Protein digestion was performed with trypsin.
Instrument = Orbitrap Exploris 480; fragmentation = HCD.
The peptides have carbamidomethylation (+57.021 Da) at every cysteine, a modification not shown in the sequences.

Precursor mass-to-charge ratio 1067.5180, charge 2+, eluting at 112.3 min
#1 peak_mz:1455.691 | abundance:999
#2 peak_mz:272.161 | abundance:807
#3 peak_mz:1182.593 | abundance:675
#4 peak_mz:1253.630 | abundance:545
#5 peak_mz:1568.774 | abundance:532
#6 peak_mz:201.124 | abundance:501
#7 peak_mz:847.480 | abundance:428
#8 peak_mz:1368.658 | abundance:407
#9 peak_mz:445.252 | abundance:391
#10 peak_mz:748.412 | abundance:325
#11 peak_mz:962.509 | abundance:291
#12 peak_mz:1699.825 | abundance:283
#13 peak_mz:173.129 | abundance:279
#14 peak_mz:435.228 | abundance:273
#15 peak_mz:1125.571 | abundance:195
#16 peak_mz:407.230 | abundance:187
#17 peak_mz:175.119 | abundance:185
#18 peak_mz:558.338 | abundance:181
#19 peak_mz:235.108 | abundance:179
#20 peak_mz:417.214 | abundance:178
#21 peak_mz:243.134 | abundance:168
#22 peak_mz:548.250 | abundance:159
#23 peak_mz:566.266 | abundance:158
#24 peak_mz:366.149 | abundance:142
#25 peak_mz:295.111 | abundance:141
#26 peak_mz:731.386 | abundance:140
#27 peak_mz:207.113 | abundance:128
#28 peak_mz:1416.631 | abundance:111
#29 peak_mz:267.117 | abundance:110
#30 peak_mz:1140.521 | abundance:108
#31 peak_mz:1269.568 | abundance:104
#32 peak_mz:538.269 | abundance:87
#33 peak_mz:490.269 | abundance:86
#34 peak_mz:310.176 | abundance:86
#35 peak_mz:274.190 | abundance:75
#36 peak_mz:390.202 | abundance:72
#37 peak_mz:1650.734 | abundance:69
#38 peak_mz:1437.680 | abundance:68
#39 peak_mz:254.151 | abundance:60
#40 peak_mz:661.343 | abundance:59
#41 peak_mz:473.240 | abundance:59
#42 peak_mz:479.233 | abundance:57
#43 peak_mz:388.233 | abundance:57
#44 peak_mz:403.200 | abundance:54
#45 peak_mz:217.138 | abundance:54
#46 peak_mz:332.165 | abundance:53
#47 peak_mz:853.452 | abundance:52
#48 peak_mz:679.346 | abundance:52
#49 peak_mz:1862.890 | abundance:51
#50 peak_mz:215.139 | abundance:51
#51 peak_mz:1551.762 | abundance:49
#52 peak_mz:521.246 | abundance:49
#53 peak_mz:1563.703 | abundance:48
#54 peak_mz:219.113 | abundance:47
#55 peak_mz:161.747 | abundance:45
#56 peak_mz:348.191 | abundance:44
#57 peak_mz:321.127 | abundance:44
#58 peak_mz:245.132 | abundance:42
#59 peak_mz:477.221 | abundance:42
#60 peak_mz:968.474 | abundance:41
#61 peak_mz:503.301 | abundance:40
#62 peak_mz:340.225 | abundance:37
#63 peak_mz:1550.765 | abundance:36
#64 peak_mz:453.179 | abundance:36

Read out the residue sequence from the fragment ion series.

Precursor m/z = 1067.5180, charge = 2+, neutral mass = 2133.021 Da.

y series from the C-terminal end, starting value H2O + H+ (19.018):
y1 175.119: +156.101 = R
y2 274.190: +99.071 = V
y3 388.233: +114.043 = N
y4 445.252: +57.019 = G
y5 558.338: +113.086 = L/I
y6 748.412: +190.074 = W(+3.99)
y7 847.480: +99.068 = V
y8 962.509: +115.029 = D
y9 1125.571: +163.062 = Y
y10 1182.593: +57.022 = G
y11 1253.630: +71.037 = A
y12 1368.658: +115.028 = D
y13 1455.691: +87.033 = S
y14 1568.774: +113.083 = L/I
y15 1699.825: +131.051 = M
y16 1862.890: +163.065 = Y
Taking the last y ion from MH+ leaves 271.14 = possibly D + R (order not shown)

The b series goes from the N-terminus, and its starting value is a proton (1.007):
b2 201.124: +200.117 = possibly L/I + S, or T + V (order not shown)
b3 272.161: +71.037 = A
b4 435.228: +163.067 = Y
b5 566.266: +131.038 = M
b6 679.346: +113.080 = L/I

Result: [200.117]AYMLSDAGYDVW(kyn)LGNVR, incomplete where a mass is shown. I and L are not distinguished.

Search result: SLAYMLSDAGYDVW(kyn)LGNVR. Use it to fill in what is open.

The gap of 200.117 is SL, calculated 200.116.
Whole peptide: calculated 2133.020 Da, measured 2133.021.

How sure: good
What each peak is:
mz,ion
1455.691,y13
272.161,b3
1182.593,y10
1253.630,y11
1568.774,y14
201.124,b2
847.480,y7
1368.658,y12
445.252,y4
748.412,y6
962.509,y8
1699.825,y15
173.129,a2
435.228,b4
1125.571,y9
407.230,a4
175.119,y1
558.338,y5
235.108,internal AY
417.214,b4-18
548.250,b5-18
566.266,b5
366.149,internal AYM
295.111,internal YM
731.386,y6-17
207.113,internal AY-28
267.117,internal YM-28
538.269,a5
274.190,y2
1437.680,y13-18
254.151,b3-18
661.343,b6-18
479.233,internal LAYM
388.233,y3
217.138,internal ML-28
332.165,internal MLS
679.346,b6
1862.890,y16
1551.762,y14-18 isotope
348.191,internal LAY
245.132,internal ML
1550.765,y14-18